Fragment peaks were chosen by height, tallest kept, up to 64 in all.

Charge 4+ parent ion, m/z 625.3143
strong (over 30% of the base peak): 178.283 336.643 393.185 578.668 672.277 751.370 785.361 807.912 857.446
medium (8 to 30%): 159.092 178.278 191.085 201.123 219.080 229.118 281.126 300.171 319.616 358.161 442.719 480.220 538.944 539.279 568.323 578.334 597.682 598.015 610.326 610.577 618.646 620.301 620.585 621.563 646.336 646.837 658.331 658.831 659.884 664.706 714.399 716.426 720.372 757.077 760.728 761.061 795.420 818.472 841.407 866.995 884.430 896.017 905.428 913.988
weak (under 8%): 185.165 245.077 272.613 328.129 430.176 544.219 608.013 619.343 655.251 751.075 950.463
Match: M[Oxidation]APNNQLVIWLDYDKGDSFKK
How sure: 90%
Alternative assignments: none
Modified residues: oxidation on M1; Elemental formula: C113H172N28O34S; Monoisotopic mass: 2497.2311 Da; Error: -1.2 ppm; Cleavages seen: 8 of 20; From protein: Protein translocase subunit SecDF (secDF, O32047); Protein positions: 167-187; Organism: Bacillus subtilis; Observed mass: 2497.228 Da; Order taken from the database: M1-A2, P3-N4, L11-K21
Labelled peaks: 658.33: y11^2+, 751.37: y12^2+, 807.91: y13^2+, 538.94: y13^3+, 857.45: y14^2+, 913.99: y15^2+, 760.73: y19^3+, 219.08: b2, 430.18: b4, 544.22: b5, 672.28: b6, 785.36: b7, 884.43: b8, 480.22: b5-CH4SO, 655.25: b6-NH3, 191.09: a2, 159.09: immonium W, 539.28: y13^3+ iso1, 658.83: y11^2+ iso1, 761.06: y19^3+ iso1

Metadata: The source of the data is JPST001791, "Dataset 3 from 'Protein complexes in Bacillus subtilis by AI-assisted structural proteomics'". Sample species: Bacillus subtilis subsp. subtilis str. 168. The sample: strain: 168; material: cells, soluble proteome; treatment: in-cell crosslinking with DSSO; extract: crosslinked peptides enriched by cation exchange and size exclusion chromatography. Protease for the digest: trypsin. The measurements were made on Orbitrap Fusion Lumos.